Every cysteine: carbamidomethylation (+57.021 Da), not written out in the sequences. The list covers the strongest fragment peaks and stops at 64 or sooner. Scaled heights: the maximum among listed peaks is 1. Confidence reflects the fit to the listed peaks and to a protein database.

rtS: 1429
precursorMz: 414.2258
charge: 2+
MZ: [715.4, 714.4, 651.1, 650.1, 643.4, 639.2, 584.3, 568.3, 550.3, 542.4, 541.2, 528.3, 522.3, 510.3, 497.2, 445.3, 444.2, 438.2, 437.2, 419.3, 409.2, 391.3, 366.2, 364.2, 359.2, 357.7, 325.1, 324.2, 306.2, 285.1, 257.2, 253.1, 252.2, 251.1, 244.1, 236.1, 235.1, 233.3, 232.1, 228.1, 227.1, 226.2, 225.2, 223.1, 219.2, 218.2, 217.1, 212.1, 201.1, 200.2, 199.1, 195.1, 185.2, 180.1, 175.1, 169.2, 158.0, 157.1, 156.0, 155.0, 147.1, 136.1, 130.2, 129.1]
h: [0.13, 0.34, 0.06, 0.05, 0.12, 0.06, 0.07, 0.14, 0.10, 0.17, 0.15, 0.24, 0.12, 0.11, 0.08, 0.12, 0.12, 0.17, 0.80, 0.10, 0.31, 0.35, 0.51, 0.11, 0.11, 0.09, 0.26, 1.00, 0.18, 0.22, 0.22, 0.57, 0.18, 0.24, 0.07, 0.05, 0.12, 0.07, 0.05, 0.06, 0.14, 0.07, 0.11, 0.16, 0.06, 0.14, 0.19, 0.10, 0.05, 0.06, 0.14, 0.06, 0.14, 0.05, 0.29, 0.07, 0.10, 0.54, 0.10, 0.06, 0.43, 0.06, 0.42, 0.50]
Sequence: LADHLMK
Conf.: 99%
Alternative assignments: none
Formula: C36H62N10O10S
Monoisotopic mass: 826.4371 Da
Mass error: -0.1 ppm
Matched intensity: 34%
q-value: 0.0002
Observed mass: 826.437 Da
Order not fixed by the main ion series: none
What each peak is:
mz,ion
147.1,y1
391.3,y3
528.3,y4
643.4,y5
714.4,y6
357.7,y6 2+
185.2,b2
437.2,b4
550.3,b5
129.1,y1-H2O
419.3,b4-H2O
157.1,a2
438.2,b4 M+1
715.4,y6 M+1

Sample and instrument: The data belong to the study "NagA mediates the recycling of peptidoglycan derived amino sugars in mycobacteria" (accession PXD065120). Taxonomy: Mycolicibacterium smegmatis. Sample details: material: whole cells; medium: Middlebrook 7H9; time: mid-exponential phase (OD600 0.8); genotype: nagA deletion mutant. The protease here was trypsin. Analysis was carried out on Orbitrap Fusion. Low-resolution MS/MS; allow 0.5 m/z on fragment masses.